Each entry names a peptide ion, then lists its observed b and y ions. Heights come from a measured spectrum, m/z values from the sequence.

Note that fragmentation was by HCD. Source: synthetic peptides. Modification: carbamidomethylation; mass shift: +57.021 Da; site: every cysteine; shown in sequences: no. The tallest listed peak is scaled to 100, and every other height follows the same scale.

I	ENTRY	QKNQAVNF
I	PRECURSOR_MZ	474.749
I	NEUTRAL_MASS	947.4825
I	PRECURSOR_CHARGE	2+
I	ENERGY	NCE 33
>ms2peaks
166.086 100 <y1>
280.129 61 <y2>
285.653 4 <b5 2+>
371.204 14 <b3>
392.209 11 <b7 2+>
570.299 13 <b5>
669.368 11 <b6>
783.411 9 <b7>
$$$$

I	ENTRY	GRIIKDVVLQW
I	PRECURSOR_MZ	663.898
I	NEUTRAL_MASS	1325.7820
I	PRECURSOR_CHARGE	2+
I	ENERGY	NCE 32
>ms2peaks
205.097 25 <y1>
214.130 6 <b2>
327.214 5 <b3>
333.156 26 <y2>
342.214 7 <b6 2+>
391.748 21 <b7 2+>
440.298 27 <b4>
441.282 14 <b8 2+>
446.240 5 <y3>
497.824 16 <b9 2+>
561.853 24 <b10 2+>
568.393 21 <b5>
683.420 71 <b6>
782.488 46 <b7>
881.557 90 <b8>
994.641 100 <b9>
1122.699 23 <b10>
$$$$

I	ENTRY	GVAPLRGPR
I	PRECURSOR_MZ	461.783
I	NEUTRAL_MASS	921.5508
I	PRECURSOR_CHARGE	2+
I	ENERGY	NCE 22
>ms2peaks
157.097 58 <b2>
175.119 44 <y1>
228.134 71 <b3>
329.193 32 <y3>
348.219 100 <y6 2+>
383.738 53 <y7 2+>
695.431 29 <y6>
766.468 35 <y7>
$$$$

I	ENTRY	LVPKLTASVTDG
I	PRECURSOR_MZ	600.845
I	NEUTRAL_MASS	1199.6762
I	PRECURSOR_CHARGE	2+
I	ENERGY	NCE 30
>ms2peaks
191.066 61 <y2>
213.160 79 <b2>
292.114 61 <y3>
391.182 4 <y4>
494.769 71 <y10 2+>
505.816 2 <b10 2+>
549.251 2 <y6>
551.392 4 <b5>
650.299 3 <y7>
652.439 3 <b6>
723.476 4 <b7>
763.383 4 <y8>
810.508 15 <b8>
909.577 18 <b9>
988.531 100 <y10>
1010.624 6 <b10>
$$$$

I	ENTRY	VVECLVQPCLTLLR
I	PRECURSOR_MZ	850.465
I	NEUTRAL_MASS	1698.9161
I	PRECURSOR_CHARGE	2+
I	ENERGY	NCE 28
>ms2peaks
175.119 3 <y1>
199.144 11 <b2>
288.203 3 <y2>
328.187 6 <b3>
401.287 3 <y3>
488.217 8 <b4>
502.335 4 <y4>
601.301 23 <b5>
615.419 2 <y5>
686.876 2 <y11 2+>
700.370 13 <b6>
751.397 1 <y12 2+>
775.449 2 <y6>
828.428 8 <b7>
872.502 100 <y7>
1000.561 53 <y8>
1099.629 35 <y9>
1212.713 11 <y10>
1372.744 8 <y11>
1501.786 6 <y12>
$$$$

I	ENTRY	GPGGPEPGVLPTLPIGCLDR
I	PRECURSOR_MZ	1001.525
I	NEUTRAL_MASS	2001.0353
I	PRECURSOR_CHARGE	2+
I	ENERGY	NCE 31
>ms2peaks
155.081 7 <b2>
175.119 12 <y1>
212.103 5 <b3>
269.124 10 <b4>
290.146 3 <y2>
366.177 6 <b5>
403.230 2 <y3>
495.220 48 <b6>
563.261 4 <y4>
571.305 2 <y10 2+>
592.273 5 <b7>
620.282 10 <y5>
649.294 6 <b8>
748.362 25 <b9>
754.419 19 <y14 2+>
830.419 56 <y7>
861.446 35 <b10>
867.466 5 <y16 2+>
895.977 2 <y17 2+>
943.503 7 <y8>
958.499 1 <b11>
1044.551 5 <y9>
1141.603 100 <y10>
1172.631 8 <b13>
1254.688 43 <y11>
1353.756 6 <y12>
1507.830 38 <y14>
$$$$

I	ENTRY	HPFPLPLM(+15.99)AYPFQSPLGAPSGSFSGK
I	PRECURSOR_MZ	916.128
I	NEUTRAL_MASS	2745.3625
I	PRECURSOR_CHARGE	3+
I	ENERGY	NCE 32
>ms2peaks
147.113 8 <y1>
235.119 14 <b2>
291.166 10 <y3>
345.192 10 <b6 2+>
382.187 8 <b3>
401.734 10 <b7 2+>
438.235 6 <y4>
475.252 35 <b8 2+>
510.770 12 <b9 2+>
552.788 15 <y12 2+>
582.288 8 <y6>
592.324 32 <b5>
669.320 7 <y7>
766.373 100 <y8>
782.394 13 <y16 2+>
802.461 20 <b7>
837.410 12 <y9>
894.432 49 <y10>
949.496 11 <b8>
1007.516 15 <y11>
1020.534 29 <b9>
1104.568 65 <y12>
1183.597 52 <b10>
1191.600 25 <y13>
1466.727 7 <y15>
1563.780 18 <y16>
$$$$

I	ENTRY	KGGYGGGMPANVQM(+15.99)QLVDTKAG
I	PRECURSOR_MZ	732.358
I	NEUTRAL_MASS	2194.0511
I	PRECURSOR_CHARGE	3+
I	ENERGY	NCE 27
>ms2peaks
136.074 15 <imm. Y>
147.076 6 <y2>
186.124 4 <b2>
275.171 31 <y3>
376.219 29 <y4>
403.187 6 <b9 2+>
489.750 7 <y9 2+>
491.246 51 <y5>
495.727 29 <b11 2+>
545.261 36 <b12 2+>
553.779 19 <y10 2+>
577.273 14 <b7>
590.314 37 <y6>
603.313 9 <y11 2+>
609.290 10 <b13 2+>
682.808 26 <b14 2+>
703.398 20 <y7>
708.313 100 <b8>
744.380 10 <y14 2+>
746.837 17 <b15 2+>
803.379 28 <b16 2+>
831.457 18 <y8>
876.403 27 <b10>
910.427 5 <b18 2+>
960.951 6 <b19 2+>
978.492 22 <y9>
990.446 46 <b11>
1089.515 37 <b12>
1106.551 22 <y10>
1217.573 11 <b13>
$$$$

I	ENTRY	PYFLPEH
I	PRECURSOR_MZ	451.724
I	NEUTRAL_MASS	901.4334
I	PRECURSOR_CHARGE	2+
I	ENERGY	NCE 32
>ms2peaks
156.077 78 <y1>
261.123 26 <b2>
285.119 8 <y2>
382.172 100 <y3>
408.192 14 <b3>
495.256 16 <y4>
521.276 2 <b4>
642.325 9 <y5>
805.388 8 <y6>
$$$$

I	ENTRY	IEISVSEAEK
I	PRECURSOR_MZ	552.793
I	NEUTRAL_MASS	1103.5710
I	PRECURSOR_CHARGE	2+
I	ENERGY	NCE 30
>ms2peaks
147.113 4 <y1>
243.134 88 <b2>
276.155 3 <y2>
347.193 8 <y3>
356.218 5 <b3>
431.729 3 <y8 2+>
443.250 1 <b4>
476.235 4 <y4>
563.267 23 <y5>
662.336 15 <y6>
749.368 67 <y7>
862.452 100 <y8>
991.494 26 <y9>
$$$$